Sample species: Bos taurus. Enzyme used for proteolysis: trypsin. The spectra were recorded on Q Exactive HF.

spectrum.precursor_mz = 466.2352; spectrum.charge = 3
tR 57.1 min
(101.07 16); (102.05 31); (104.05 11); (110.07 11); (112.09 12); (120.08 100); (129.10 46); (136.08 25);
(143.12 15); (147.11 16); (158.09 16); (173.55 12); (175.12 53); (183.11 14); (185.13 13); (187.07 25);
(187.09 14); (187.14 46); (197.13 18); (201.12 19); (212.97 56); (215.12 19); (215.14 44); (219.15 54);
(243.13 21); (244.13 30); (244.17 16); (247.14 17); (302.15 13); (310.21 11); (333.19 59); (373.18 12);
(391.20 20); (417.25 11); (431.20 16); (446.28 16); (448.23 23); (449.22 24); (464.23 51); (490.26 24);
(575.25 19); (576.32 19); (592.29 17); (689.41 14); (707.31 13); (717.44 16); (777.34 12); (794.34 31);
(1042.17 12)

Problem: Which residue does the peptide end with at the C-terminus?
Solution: Arginine, i.e. R.

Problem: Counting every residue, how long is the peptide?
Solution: It has 13 residues.

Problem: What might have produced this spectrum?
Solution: FVSGVLSDQMSAR
Confidence: near certain, 99%

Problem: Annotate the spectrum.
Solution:
- Imm-Q, 101.07
- Imm-M, 104.05
- Imm-R-NH3, 112.09
- Imm-F, 120.08
- y1-NH3, 158.09
- y1, 175.12
- int(LS-H2O), 183.11
- int(LS), 201.12
- a2, 219.15
- int(VSG), 244.13
- b2, 247.14
- y3, 333.19
- b4-H2O, 373.18
- b4, 391.20
- y4, 464.23
- b5, 490.26
- y5-NH3, 575.25
- y5, 592.29
- y6, 707.31
- y7, 794.34

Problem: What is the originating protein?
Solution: Solute carrier family 37 member 4 (SLC37A4, A0A3Q1LIP1), residues 65 to 77.

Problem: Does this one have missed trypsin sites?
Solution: Missed sites: 0.

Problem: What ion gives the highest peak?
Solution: Peak at m/z 120.08, assigned Imm-F: the immonium ion of phenylalanine.

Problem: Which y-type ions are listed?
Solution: y1, y3, y4, y5, y6 and y7.